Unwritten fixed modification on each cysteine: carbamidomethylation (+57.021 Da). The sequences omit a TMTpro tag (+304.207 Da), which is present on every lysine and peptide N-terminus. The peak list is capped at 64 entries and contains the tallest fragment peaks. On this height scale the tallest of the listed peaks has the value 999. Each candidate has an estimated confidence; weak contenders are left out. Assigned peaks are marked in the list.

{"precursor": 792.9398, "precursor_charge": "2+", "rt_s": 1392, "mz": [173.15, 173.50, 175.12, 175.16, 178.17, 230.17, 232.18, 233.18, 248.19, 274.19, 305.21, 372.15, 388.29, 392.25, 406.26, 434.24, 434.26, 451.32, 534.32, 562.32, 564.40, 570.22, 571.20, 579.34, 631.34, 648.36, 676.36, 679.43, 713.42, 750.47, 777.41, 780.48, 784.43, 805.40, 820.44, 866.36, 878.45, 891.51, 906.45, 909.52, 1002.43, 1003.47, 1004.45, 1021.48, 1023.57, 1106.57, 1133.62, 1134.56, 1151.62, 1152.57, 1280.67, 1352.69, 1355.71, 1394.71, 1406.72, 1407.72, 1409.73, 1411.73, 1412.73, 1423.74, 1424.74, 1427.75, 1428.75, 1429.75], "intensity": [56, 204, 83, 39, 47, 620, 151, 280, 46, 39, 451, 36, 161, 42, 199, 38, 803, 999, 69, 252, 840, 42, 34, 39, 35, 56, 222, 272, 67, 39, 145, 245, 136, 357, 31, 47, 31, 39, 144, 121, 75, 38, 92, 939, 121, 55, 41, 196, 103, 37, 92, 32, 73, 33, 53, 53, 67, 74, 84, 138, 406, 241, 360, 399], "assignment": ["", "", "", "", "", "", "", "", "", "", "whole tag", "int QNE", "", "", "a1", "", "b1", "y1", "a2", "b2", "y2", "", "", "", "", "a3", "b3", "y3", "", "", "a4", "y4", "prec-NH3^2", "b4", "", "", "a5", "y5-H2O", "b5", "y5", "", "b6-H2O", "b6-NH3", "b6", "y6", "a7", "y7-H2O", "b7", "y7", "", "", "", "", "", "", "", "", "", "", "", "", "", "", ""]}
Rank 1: EQNETDIK
Certainty: 99%
Elemental formula: C55[13C]14H115N13[15N]4O24
Theoretical neutral mass: 1583.8652 Da
Error: -0.1 ppm
Bond coverage: 7 of 7
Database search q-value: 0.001
Protein: Mitogen-activated protein kinase kinase kinase 13 (Map3k13, F7FMK8)
Position in protein: 199-206
Species: Rattus norvegicus
Observed mass: 1583.865 Da

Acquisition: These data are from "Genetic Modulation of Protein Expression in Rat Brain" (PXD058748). Sample source (organism): Rattus norvegicus. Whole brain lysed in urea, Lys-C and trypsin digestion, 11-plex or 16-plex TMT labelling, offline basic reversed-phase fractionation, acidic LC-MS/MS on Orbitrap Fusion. Conditions of this sample: material: whole brain. Proteins were proteolysed with trypsin. Data were collected with HCD fragmentation on Orbitrap Fusion.